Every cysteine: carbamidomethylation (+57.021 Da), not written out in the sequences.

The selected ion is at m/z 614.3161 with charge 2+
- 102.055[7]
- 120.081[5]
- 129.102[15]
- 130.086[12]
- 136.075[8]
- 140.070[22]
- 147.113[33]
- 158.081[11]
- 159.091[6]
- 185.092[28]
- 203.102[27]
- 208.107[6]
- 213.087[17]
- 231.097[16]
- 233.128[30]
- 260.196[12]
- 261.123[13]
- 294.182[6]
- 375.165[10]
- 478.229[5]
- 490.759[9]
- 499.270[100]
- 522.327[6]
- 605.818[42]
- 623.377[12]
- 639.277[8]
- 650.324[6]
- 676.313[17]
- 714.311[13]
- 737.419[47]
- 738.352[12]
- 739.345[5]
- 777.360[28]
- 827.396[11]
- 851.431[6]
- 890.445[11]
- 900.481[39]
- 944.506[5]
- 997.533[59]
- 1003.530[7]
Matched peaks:
102.055  a1+
129.102  y1-H2O+
130.086  y1-NH3+
136.075  immonium Y
147.113  y1+
203.102  a2+
213.087  b2-H2O+
231.097  b2+
233.128  internal PY-CO
260.196  y2+
261.123  internal PY
375.165  internal PYN
478.229  internal NTYV
490.759  y8-NH3++
499.270  y8++
522.327  y4+
623.377  y5+
639.277  internal PYNTY
737.419  y6+
900.481  y7+
997.533  y8+
First choice: ETPYNTYVIK
Certainty: 99%
Modifications: none; Theoretical neutral mass: 1226.6183 Da; Precursor mass error: -0.5 ppm; Explained intensity: 66%; Bonds covered: 7 of 9; Precursor neutral mass: 1226.618 Da

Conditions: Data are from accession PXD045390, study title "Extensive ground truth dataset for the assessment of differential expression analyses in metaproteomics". Enzyme used for proteolysis: trypsin. Acquired on Orbitrap Exploris 480 with HCD.